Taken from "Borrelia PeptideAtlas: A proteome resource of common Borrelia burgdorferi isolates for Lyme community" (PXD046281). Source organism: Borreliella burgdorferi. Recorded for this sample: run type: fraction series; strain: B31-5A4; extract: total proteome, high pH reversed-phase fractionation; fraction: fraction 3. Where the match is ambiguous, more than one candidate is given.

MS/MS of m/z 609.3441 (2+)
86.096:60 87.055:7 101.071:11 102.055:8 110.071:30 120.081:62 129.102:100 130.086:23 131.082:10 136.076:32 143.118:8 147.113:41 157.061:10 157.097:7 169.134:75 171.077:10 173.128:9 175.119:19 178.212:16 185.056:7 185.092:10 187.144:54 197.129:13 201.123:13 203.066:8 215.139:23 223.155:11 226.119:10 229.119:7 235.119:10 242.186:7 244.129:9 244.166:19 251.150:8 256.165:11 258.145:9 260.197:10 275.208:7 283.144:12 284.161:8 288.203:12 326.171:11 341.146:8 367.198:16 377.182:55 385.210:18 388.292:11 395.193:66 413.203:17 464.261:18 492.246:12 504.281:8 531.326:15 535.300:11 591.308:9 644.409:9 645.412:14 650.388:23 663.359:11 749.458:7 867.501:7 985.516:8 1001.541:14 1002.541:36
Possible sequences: none found